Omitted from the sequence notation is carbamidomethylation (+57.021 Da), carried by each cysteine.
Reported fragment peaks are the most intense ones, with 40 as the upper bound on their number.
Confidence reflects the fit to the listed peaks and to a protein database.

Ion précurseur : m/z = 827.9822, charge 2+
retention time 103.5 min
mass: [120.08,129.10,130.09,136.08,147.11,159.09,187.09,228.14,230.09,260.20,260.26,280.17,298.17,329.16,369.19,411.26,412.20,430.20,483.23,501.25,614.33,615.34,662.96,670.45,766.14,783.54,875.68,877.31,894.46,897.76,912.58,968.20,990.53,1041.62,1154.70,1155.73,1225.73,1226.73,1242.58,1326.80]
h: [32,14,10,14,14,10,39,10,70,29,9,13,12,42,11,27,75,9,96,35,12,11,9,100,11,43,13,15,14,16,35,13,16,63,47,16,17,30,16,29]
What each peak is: y1-H2O 129.10 | y1-NH3 130.09 | y1 147.11 | imm(W) 159.09 | b1 230.09 | y2 260.20 | internal IPS-H2O 280.17 | internal IPS 298.17 | b2 329.16 | internal IPSL 411.26 | b3-H2O 412.20 | b3 430.20 | b4-H2O 483.23 | b4 501.25 | b5 614.33 | y6 670.45 | y7 783.54 | y8 912.58 | y9 1041.62 | y10 1154.70 | y11 1225.73 | y12 1326.80
Proposed peptide: (carb)-WVTALEEIPSLIIK (confidence 0.90)
Mods: carbamylation on the N-terminus | Elemental formula: C78H127N17O22 | Share of listed intensity explained: 73% | Stretches of unproven order: P9-I12

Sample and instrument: The sample originates from Homo sapiens. Sample details: strain: U2OS; treatment: hydroxyurea; time: 24 h; extract: His10-SUMO-2 conjugate purification (denaturing). Digestion enzyme: trypsin. Fragmentation: HCD.